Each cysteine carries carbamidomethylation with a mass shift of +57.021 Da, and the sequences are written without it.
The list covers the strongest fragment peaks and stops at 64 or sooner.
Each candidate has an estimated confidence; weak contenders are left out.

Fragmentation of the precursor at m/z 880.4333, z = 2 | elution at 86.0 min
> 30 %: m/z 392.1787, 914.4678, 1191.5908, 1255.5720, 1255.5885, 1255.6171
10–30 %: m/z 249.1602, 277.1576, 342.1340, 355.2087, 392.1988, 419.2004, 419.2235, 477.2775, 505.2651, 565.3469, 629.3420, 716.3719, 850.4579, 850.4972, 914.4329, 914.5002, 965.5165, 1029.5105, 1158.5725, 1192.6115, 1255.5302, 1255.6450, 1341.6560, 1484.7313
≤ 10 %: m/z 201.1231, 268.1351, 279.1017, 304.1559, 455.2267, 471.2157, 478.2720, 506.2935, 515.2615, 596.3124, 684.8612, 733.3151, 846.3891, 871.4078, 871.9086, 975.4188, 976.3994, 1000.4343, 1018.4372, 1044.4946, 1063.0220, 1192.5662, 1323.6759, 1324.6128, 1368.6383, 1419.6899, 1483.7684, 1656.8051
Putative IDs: {"IYDLPEDPTSPLPM[Oxidation]R": "99%"}
Molecular formula: C78H122N18O26S
Calculated mass: 1758.8498 Da
Error: +1.3 ppm
Cleavages seen: 8 of 14
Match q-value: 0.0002
Taxon: Fasciola hepatica
Observed mass: 1758.852 Da
Residues whose order the peaks leave open: I1-Y2, P5-E6, P8-T9, P11-L12, P13-R15
Fragment ions: 249.16 a(2), 277.16 b(2), 355.21 y(3)-CH4SO, 392.18 b(3), 419.20 y(3), 505.27 b(4), 515.26 y(9)^2, 565.35 y(5)-CH4SO, 629.34 y(5), 716.37 y(6), 846.39 b(7), 871.91 prec-NH3^2, 914.47 y(8), 1029.51 y(9), 1044.49 b(9), 1255.59 y(11), 1341.66 b(12)

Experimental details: The specimen is from Fasciola hepatica. Sample conditions: material: extracellular vesicles from excretory-secretory products; time: adult stage, 5 h culture; extract: gravity flow dialysis isolation. The digestion used trypsin.